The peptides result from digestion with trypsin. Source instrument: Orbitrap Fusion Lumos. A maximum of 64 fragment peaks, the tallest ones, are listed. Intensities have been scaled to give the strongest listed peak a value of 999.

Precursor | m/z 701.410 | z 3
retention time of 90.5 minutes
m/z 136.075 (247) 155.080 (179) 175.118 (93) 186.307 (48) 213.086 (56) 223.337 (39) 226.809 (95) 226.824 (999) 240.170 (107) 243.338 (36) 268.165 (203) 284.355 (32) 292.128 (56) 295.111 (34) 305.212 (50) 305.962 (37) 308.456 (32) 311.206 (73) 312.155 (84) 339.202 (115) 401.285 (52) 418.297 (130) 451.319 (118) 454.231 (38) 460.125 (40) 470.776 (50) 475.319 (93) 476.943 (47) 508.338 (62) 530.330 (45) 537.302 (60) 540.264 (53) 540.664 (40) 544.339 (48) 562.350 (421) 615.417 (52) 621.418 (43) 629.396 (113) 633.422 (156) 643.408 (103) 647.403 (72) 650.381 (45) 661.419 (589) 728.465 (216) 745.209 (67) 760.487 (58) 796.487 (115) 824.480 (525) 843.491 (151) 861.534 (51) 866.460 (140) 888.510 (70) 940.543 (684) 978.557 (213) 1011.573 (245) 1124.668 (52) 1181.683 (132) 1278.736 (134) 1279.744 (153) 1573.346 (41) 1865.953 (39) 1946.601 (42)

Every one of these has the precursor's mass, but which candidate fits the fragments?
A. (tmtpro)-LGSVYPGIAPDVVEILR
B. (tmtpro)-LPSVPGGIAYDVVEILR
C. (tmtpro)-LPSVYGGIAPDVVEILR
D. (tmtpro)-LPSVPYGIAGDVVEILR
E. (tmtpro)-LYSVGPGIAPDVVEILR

A, which is (tmtpro)-LGSVYPGIAPDVVEILR.

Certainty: 0.99
Fragment matches:
mz,ion
175.12,y1 +R
401.29,y3 +IL
530.33,y4 +E
629.40,y5 +V
728.47,y6 +V
843.49,y7 +D
940.54,y8 +P
470.78,y8^2
1011.57,y9 +A
1124.67,y10 +I
1181.68,y11 +G
1278.74,y12 +P
418.30,b1 +(tmtpro)-L
475.32,b2 +G
562.35,b3 +S
661.42,b4 +V
824.48,b5 +Y
978.56,b7 +PG
544.34,b3-18
643.41,b4-18
633.42,a4
796.49,a5
155.08,internal PG
213.09,internal PD
268.17,internal PGI
312.16,internal PDV
339.20,internal PGIA
540.26,internal PDVVE
136.08,immonium Y
305.21,intact tag
1279.74,y12 iso1